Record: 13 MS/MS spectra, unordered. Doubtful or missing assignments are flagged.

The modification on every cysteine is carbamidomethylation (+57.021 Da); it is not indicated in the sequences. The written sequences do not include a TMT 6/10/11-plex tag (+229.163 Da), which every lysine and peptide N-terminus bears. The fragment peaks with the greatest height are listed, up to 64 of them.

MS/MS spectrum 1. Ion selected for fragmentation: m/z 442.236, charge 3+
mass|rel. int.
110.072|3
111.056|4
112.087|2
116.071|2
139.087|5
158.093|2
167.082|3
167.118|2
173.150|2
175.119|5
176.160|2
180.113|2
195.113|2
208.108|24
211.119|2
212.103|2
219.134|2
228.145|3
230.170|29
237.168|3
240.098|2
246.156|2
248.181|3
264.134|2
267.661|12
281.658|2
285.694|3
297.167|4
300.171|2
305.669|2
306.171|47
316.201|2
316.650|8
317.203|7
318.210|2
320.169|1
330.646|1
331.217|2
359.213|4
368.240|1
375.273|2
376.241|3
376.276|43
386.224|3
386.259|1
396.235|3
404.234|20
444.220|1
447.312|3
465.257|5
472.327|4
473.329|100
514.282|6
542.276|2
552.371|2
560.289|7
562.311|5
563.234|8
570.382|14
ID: SSSS[Phospho]PPPK (high, 85%); or SSS[Phospho]SPPPK (very low, 15%)
Fragment matches, taking the likeliest candidate: 376.276 = y1; 473.329 = y2; 237.168 = y2^2; 570.382 = y3; 285.694 = y3^2; 317.203 = b1; 404.234 = b2; 552.371 = y3-H2O; 386.224 = b2-H2O; 560.289 = b4-H3PO4; 376.241 = a2; 167.118 = internal-PP-CO; 195.113 = internal-PP; 230.170 = tag ion; 318.210 = b1 iso1

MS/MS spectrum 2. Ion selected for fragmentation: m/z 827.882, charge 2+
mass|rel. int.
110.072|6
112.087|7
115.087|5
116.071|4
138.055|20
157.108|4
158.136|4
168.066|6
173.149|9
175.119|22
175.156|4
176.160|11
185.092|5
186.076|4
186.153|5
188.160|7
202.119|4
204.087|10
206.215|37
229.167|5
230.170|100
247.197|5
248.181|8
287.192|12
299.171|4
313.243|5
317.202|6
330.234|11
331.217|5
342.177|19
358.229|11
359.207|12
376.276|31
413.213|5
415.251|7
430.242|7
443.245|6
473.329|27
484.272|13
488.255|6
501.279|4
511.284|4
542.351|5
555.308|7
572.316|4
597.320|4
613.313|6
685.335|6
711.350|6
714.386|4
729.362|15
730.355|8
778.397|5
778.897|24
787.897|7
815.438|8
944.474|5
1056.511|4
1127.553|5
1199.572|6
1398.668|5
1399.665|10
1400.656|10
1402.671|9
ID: GAGS[Phospho]EETAAAAAPSR (very high, 99%)
Fragment matches: 175.119 = y1; 359.207 = y3; 430.242 = y4; 501.279 = y5; 572.316 = y6; 714.386 = y8; 815.438 = y9; 944.474 = y10; 287.192 = b1; 358.229 = b2; 415.251 = b3; 157.108 = y1-H2O; 342.177 = y3-NH3; 413.213 = y4-NH3; 1199.572 = y13-H3PO4; 484.272 = b4-H3PO4; 613.313 = b5-H3PO4; 1056.511 = b10-H3PO4; 1127.553 = b11-H3PO4; 330.234 = a2; 778.897 = precursor-H3PO4^2; 112.087 = imm R-NH3; 230.170 = tag ion

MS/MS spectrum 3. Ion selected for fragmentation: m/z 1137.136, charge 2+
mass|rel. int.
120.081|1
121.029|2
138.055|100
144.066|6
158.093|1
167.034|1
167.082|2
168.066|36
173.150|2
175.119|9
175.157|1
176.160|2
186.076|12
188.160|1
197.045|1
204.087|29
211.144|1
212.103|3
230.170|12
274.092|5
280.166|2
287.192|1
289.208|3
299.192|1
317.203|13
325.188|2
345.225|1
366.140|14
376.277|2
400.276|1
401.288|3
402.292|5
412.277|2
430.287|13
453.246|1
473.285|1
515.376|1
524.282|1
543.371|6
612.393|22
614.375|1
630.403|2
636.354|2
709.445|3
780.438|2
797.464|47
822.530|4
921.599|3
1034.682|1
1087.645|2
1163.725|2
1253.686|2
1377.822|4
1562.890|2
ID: no reliable match

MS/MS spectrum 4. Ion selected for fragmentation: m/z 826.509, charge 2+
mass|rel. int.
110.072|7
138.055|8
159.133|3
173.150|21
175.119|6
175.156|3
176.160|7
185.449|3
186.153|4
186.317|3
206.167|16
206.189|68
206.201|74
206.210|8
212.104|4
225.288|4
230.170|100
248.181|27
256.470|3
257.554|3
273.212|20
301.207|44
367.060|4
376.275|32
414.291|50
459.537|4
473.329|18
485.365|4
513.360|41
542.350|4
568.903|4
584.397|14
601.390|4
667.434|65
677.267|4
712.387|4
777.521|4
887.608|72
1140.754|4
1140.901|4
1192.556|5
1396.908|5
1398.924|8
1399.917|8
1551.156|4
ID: ALVAT[Phospho]PGKK (very high, 99%)
Fragment matches: 376.275 = y1; 887.608 = y4; 301.207 = b1; 414.291 = b2; 513.360 = b3; 584.397 = b4; 1140.754 = y7-H3PO4; 667.434 = b5-H3PO4; 273.212 = a1; 485.365 = a3; 777.521 = precursor-H3PO4^2; 230.170 = tag ion

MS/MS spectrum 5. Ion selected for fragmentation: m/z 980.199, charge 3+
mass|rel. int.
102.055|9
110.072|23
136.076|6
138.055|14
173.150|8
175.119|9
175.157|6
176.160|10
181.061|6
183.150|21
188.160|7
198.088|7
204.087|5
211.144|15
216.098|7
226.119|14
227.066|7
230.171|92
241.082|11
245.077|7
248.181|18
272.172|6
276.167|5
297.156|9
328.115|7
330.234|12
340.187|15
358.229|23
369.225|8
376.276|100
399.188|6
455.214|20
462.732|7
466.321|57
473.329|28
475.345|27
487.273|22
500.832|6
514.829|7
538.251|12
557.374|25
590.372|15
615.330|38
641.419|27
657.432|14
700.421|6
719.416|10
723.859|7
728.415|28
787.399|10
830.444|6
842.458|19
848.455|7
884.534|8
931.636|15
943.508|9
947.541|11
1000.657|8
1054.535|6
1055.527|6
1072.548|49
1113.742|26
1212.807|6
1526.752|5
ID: not identified

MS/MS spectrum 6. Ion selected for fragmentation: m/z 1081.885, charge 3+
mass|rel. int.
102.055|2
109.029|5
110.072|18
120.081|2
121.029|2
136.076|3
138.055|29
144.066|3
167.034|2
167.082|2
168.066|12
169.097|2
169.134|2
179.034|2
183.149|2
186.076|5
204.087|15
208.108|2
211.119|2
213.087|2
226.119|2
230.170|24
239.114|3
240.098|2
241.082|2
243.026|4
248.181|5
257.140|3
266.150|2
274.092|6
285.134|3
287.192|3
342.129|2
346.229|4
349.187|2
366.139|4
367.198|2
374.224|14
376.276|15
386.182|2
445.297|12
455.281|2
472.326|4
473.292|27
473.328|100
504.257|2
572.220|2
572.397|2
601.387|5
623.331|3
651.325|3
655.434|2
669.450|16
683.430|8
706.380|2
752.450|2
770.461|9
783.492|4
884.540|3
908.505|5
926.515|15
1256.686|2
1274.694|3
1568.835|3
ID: unknown

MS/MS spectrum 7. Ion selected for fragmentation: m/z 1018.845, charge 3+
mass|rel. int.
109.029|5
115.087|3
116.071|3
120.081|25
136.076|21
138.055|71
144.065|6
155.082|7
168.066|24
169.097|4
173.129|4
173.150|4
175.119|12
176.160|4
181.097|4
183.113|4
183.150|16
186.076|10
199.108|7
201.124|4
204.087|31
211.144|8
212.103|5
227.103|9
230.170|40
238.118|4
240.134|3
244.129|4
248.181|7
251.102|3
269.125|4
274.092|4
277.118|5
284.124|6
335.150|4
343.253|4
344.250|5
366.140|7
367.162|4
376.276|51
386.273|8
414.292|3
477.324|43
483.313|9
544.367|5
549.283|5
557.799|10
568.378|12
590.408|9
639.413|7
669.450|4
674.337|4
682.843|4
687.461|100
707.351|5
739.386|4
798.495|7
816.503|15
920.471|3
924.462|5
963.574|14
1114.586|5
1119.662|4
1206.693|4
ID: RISACLS[Phospho]DYSLASDSGVFEPLTK (moderate, 70%); or RIS[Phospho]ACLSDYSLASDSGVFEPLTK (very low, 25%)
Fragment matches, taking the likeliest candidate: 376.276 = y1; 477.324 = y2; 590.408 = y3; 687.461 = y4; 816.503 = y5; 963.574 = y6; 1119.662 = y8; 1206.693 = y9; 386.273 = b1; 669.450 = y4-H2O; 798.495 = y5-H2O; 568.378 = b3-H2O; 639.413 = b4-H2O; 1114.586 = b8-H3PO4; 557.799 = b8-H3PO4^2; 682.843 = b10-H3PO4^2; 739.386 = b11-H3PO4^2; 173.129 = internal-IS-CO; 183.113 = internal-IS-H2O; 183.150 = internal-PL-CO; 199.108 = internal-EP-CO; 201.124 = internal-IS; 211.144 = internal-PL; 227.103 = internal-EP; 244.129 = internal-SGV; 251.102 = internal-YS; 277.118 = internal-FE; 120.081 = imm F; 136.076 = imm Y; 230.170 = tag ion

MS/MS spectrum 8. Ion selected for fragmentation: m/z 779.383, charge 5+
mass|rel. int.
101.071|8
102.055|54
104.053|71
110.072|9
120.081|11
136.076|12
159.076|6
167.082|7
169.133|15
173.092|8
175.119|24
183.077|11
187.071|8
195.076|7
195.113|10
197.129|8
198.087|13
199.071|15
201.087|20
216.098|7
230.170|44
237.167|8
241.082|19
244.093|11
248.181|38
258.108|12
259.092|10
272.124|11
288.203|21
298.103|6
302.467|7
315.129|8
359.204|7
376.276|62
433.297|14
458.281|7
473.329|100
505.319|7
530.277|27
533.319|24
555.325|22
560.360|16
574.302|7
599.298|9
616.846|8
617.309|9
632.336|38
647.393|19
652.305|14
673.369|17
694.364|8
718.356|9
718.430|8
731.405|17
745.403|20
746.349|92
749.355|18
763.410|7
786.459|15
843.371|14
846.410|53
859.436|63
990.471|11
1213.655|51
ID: no confident match

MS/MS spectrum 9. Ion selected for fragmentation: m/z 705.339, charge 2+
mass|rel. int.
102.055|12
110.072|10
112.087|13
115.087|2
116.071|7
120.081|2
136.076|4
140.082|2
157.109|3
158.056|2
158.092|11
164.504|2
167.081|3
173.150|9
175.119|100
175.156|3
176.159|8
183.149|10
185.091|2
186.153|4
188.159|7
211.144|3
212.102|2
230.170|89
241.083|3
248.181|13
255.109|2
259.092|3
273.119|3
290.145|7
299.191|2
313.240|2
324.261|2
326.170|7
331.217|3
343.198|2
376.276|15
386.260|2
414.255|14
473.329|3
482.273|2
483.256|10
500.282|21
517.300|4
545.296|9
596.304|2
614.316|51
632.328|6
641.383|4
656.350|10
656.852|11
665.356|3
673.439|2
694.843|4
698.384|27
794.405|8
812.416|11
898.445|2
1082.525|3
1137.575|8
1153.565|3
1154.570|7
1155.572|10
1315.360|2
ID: PSMS[Phospho]PTPLDR (high, 90%); or PSMSPT[Phospho]PLDR (very low, 5%)
Fragment matches, taking the likeliest candidate: 175.119 = y1; 290.145 = y2; 500.282 = y4; 698.384 = y6; 414.255 = b2; 545.296 = b3; 157.109 = y1-H2O; 158.092 = y1-NH3; 273.119 = y2-NH3; 482.273 = y4-H2O; 483.256 = y4-NH3; 898.445 = y8-H3PO4; 614.316 = b4-H3PO4; 812.416 = b6-H3PO4; 1137.575 = b9-H3PO4; 386.260 = a2; 517.300 = a3; 656.350 = precursor-H3PO4^2; 183.149 = internal-PL-CO; 211.144 = internal-PL; 326.170 = internal-PLD; 112.087 = imm R-NH3; 230.170 = tag ion; 656.852 = precursor-H3PO4^2 iso1

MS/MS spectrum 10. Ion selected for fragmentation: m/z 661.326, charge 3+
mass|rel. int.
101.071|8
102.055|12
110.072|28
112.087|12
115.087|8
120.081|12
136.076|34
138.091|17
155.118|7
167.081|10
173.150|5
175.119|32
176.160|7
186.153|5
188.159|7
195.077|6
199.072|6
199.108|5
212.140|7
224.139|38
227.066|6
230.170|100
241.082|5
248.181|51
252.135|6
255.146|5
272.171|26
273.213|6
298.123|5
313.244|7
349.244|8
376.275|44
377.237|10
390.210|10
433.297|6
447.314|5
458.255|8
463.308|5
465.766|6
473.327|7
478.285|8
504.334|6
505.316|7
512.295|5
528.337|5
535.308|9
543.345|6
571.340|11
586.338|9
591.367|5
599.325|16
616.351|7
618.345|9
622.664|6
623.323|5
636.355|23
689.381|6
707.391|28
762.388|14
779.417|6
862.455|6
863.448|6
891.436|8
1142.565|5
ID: FTGTASS[Phospho]IEYSTRPR (low, 60%); or FTGTAS[Phospho]SIEYSTRPR (low, 40%)
Fragment matches, taking the likeliest candidate: 175.119 = y1; 272.171 = y2; 616.351 = y5; 779.417 = y6; 390.210 = y6^2; 377.237 = b1; 478.285 = b2; 535.308 = b3; 636.355 = b4; 707.391 = b5; 255.146 = y2-NH3; 512.295 = y4-NH3; 599.325 = y5-NH3; 762.388 = y6-NH3; 891.436 = y7-NH3; 618.345 = b4-H2O; 689.381 = b5-H2O; 863.448 = b7-H3PO4; 349.244 = a1; 102.055 = imm E; 112.087 = imm R-NH3; 120.081 = imm F; 136.076 = imm Y; 230.170 = tag ion

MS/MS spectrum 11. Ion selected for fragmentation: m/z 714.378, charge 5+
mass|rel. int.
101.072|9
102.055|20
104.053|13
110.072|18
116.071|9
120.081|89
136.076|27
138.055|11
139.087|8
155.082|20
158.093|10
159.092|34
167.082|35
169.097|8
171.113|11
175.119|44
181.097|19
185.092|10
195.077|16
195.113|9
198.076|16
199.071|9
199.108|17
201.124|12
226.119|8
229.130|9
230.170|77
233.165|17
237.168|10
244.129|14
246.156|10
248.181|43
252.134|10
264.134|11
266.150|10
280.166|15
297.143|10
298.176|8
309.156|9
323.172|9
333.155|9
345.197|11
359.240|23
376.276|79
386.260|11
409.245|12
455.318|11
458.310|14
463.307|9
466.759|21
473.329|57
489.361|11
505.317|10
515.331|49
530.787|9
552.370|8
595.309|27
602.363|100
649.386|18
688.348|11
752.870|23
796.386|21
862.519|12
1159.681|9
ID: none found

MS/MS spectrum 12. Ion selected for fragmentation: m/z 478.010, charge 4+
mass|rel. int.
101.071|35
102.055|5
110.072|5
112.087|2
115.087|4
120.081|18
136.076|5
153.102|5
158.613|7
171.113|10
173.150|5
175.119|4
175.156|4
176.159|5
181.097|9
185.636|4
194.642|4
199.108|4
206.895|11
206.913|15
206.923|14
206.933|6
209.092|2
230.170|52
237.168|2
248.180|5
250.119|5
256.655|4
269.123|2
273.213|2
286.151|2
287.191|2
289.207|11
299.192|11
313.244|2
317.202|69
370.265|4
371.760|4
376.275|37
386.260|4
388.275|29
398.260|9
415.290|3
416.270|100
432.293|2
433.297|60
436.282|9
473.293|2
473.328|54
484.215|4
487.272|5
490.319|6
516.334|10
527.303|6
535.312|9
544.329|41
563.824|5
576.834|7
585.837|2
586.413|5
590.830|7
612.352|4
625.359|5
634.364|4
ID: SVQPTS[Phospho]EERIPK (high, 85%); or SVQPT[Phospho]SEERIPK (very low, 15%)
Fragment matches, taking the likeliest candidate: 376.275 = y1; 473.328 = y2; 237.168 = y2^2; 586.413 = y3; 371.760 = y4^2; 436.282 = y5^2; 317.202 = b1; 416.270 = b2; 544.329 = b3; 535.312 = y7-H3PO4^2; 585.837 = y8-H3PO4^2; 634.364 = y9-H3PO4^2; 398.260 = b2-H2O; 527.303 = b3-NH3; 289.207 = a1; 388.275 = a2; 516.334 = a3; 171.113 = internal-PT-CO; 181.097 = internal-PT-H2O; 199.108 = internal-PT; 286.151 = internal-ER; 101.071 = imm Q; 102.055 = imm E; 112.087 = imm R-NH3; 230.170 = tag ion

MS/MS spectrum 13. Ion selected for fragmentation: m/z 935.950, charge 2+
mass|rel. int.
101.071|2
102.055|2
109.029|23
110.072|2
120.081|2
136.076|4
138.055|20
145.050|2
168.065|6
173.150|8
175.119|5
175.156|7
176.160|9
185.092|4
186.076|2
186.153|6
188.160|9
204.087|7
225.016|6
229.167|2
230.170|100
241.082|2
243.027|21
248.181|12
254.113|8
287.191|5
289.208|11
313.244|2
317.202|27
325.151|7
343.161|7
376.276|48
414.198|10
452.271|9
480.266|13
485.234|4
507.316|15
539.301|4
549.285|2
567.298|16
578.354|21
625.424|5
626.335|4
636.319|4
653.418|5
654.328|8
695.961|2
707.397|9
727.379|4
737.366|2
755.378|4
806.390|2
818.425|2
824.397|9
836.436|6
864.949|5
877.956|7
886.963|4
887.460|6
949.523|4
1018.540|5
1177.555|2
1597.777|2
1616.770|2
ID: SYSSTS[Phospho]IEEAMK (very high, 98%)
Fragment matches: 376.276 = y1; 507.316 = y2; 578.354 = y3; 707.397 = y4; 836.436 = y5; 949.523 = y6; 317.202 = b1; 480.266 = b2; 567.298 = b3; 654.328 = b4; 755.378 = b5; 818.425 = y5-H2O; 1018.540 = y7-H3PO4; 549.285 = b3-H2O; 636.319 = b4-H2O; 737.366 = b5-H2O; 824.397 = b6-H3PO4; 289.208 = a1; 452.271 = a2; 539.301 = a3; 626.335 = a4; 727.379 = a5; 886.963 = precursor-H3PO4^2; 102.055 = imm E; 136.076 = imm Y; 230.170 = tag ion; 887.460 = precursor-H3PO4^2 iso1

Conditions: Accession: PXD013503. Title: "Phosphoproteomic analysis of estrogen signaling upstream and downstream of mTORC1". The material is from Homo sapiens. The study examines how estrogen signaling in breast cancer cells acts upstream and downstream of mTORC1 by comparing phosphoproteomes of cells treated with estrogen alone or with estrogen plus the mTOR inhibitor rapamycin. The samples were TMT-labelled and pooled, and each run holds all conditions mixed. MS used: Q Exactive.